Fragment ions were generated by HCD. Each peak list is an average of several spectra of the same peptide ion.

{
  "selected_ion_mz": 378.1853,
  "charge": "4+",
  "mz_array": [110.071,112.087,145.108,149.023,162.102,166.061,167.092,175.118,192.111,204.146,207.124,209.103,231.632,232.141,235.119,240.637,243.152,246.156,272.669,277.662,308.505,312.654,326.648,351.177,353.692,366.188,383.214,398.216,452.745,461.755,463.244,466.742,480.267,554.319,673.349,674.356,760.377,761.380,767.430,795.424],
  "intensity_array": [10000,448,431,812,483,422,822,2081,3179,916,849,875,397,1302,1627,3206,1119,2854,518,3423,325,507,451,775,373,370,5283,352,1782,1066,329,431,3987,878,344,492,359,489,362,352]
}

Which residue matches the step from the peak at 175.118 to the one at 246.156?
They sit 71.038 apart, and that matches alanine (A) (residue mass 71.037).

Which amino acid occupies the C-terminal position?
That is arginine (R).

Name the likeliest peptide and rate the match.
[iTRAQ4plex]-SPRS[Phospho]PSGHPHAR
ID confidence: good, 95%

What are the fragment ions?
175.118 -> y1 | 246.156 -> y2 | 383.214 -> y3 | 192.111 -> y3²⁺ | 480.267 -> y4 | 240.637 -> y4²⁺ | 761.380 -> y7 | 232.141 -> b1 | 243.152 -> b3²⁺ | 326.648 -> b4²⁺ | 366.188 -> y3-NH3 | 463.244 -> y4-NH3 | 554.319 -> b4-H3PO4 | 277.662 -> b4-H3PO4²⁺ | 795.424 -> b7-H3PO4 | 398.216 -> b7-H3PO4²⁺ | 466.742 -> b8-H3PO4²⁺ | 204.146 -> a1 | 353.692 -> parent-H3PO4⁴⁺ | 207.124 -> int HP-CO | 209.103 -> int HA | 235.119 -> int HP | 110.071 -> Imm-H | 112.087 -> Imm-R-NH3 | 145.108 -> tag ion

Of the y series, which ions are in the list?
y1, y2, y3, y4 and y7.

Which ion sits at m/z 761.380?
The m/z 761.380 peak is y7, meaning the last 7 residues (SGHPHAR), charge 1+.